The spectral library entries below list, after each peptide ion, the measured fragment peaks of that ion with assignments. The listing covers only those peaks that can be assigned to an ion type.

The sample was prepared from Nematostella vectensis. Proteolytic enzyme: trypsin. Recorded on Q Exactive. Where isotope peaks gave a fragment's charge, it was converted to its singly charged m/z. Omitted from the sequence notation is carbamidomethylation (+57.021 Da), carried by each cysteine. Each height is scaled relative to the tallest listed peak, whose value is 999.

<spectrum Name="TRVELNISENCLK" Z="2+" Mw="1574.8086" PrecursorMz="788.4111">
<ms2>
  <Peak peak_mz="129.102" h="45" annotation="y1-18"/>
  <Peak peak_mz="130.086" h="27" annotation="y1-17"/>
  <Peak peak_mz="133.043" h="12" annotation="C(cam) immonium"/>
  <Peak peak_mz="147.113" h="57" annotation="y1"/>
  <Peak peak_mz="241.129" h="13" annotation="b2-17"/>
  <Peak peak_mz="260.197" h="21" annotation="y2"/>
  <Peak peak_mz="420.226" h="12" annotation="y3"/>
  <Peak peak_mz="486.266" h="16" annotation="b4"/>
  <Peak peak_mz="534.268" h="17" annotation="y4"/>
  <Peak peak_mz="713.395" h="19" annotation="b6"/>
  <Peak peak_mz="750.340" h="26" annotation="y6"/>
  <Peak peak_mz="779.898" h="35" annotation="p-17^2+"/>
  <Peak peak_mz="798.479" h="15" annotation="a7"/>
  <Peak peak_mz="826.477" h="45" annotation="b7"/>
  <Peak peak_mz="913.505" h="15" annotation="b8"/>
  <Peak peak_mz="1042.558" h="42" annotation="b9"/>
  <Peak peak_mz="1156.583" h="19" annotation="b10"/>
  <Peak peak_mz="1288.631" h="10" annotation="a11"/>
  <Peak peak_mz="1316.626" h="59" annotation="b11"/>
  <Peak peak_mz="1401.717" h="21" annotation="a12"/>
  <Peak peak_mz="1429.699" h="17" annotation="b12"/>
  <Peak peak_mz="1575.818" h="999" annotation="p"/>
</ms2>
</spectrum>
Probability correct: 99%

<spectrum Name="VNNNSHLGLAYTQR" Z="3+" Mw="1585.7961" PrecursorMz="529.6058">
<ms2>
  <Peak peak_mz="110.071" h="95" annotation="H immonium"/>
  <Peak peak_mz="136.076" h="257" annotation="Y immonium"/>
  <Peak peak_mz="157.134" h="507" annotation="int(LA-28)"/>
  <Peak peak_mz="175.119" h="180" annotation="y1"/>
  <Peak peak_mz="185.128" h="424" annotation="int(LA)"/>
  <Peak peak_mz="197.092" h="98" annotation="b2-17"/>
  <Peak peak_mz="214.119" h="172" annotation="b2"/>
  <Peak peak_mz="225.099" h="49" annotation="int(SH)"/>
  <Peak peak_mz="229.093" h="96" annotation="int(NN)"/>
  <Peak peak_mz="286.150" h="41" annotation="y2-17"/>
  <Peak peak_mz="303.175" h="43" annotation="y2"/>
  <Peak peak_mz="404.223" h="350" annotation="y3"/>
  <Peak peak_mz="567.289" h="500" annotation="y4"/>
  <Peak peak_mz="573.300" h="56" annotation="y10^2+"/>
  <Peak peak_mz="621.334" h="445" annotation="y11-18^2+"/>
  <Peak peak_mz="630.331" h="75" annotation="y11^2+"/>
  <Peak peak_mz="638.326" h="560" annotation="y5"/>
  <Peak peak_mz="678.840" h="94" annotation="y12-17^2+"/>
  <Peak peak_mz="735.378" h="387" annotation="y13-18^2+"/>
  <Peak peak_mz="735.856" h="284" annotation="y13-17^2+"/>
  <Peak peak_mz="736.364" h="371" annotation="y13-17^2+ iso1"/>
  <Peak peak_mz="751.402" h="59" annotation="y6"/>
  <Peak peak_mz="808.427" h="999" annotation="y7"/>
  <Peak peak_mz="921.516" h="472" annotation="y8"/>
  <Peak peak_mz="1058.574" h="403" annotation="y9"/>
  <Peak peak_mz="1373.693" h="389" annotation="y12"/>
  <Peak peak_mz="1487.722" h="917" annotation="y13"/>
</ms2>
</spectrum>
Probability correct: 99%